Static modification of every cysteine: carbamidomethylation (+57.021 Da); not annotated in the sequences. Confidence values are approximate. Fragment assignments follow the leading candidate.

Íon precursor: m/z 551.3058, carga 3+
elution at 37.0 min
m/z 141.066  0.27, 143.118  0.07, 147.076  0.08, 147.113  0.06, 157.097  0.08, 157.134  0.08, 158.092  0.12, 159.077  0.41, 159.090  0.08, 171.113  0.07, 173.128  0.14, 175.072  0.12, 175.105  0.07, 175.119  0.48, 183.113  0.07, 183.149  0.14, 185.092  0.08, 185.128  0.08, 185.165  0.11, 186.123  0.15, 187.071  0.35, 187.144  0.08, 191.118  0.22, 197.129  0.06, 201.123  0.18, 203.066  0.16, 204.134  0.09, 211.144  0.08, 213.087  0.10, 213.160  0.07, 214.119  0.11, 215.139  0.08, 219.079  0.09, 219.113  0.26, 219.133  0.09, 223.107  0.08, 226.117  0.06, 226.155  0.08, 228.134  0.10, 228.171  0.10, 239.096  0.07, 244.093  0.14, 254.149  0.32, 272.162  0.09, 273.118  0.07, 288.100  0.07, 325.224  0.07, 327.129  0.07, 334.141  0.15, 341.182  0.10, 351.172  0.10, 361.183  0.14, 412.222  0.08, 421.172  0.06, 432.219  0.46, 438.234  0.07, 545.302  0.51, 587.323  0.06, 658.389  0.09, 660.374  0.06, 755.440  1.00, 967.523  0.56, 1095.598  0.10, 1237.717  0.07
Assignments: y1 (175.119), y3 (361.183), y4 (432.219), y5 (545.302), y6 (658.389), y7 (755.440), y9 (967.523), b2 (187.071), b3 (244.093), y1-NH3 (158.092), y2-NH3 (273.118), b4-H2O (327.129), a2 (159.077), internal-LA-CO (157.134), internal-PL-CO (183.149), internal-PD-CO (185.092), internal-LA (185.128), internal-IV-CO (185.165), internal-TI-CO (187.144), internal-TI-H2O (197.129), internal-PL (211.144), internal-PD (213.087), internal-IV (213.160), internal-TI (215.139), internal-KP (226.155), internal-VK (228.171), internal-GTI-H2O (254.149), internal-GTI (272.162), internal-VKP (325.224), internal-KPD (341.182), internal-KPDP (438.234)
Sequences that fit:
1. GEGTIVKPDPLLAADR (confident, 99%)
Mods: none
Chemical formula: C72H122N20O24
Mass error: +0.9 ppm
Intensity explained: 64%
Cleavages seen: 9 of 15
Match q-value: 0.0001
Taxon: Madurella mycetomatis
Measured neutral mass: 1650.896 Da

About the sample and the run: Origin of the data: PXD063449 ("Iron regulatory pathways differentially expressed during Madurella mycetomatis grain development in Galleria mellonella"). The sample analysed here came from Madurella mycetomatis. Conditions of this sample: strain: MM55; material: mycelia; treatment: iron limitation; time: 7 days; medium: iron-deplete yeast nitrogen base with glucose and glutamine, pH 6.5; extract: SDS lysate, FASP tryptic digest. The digestion used trypsin. MS instrument: Q Exactive | fragmentation: HCD.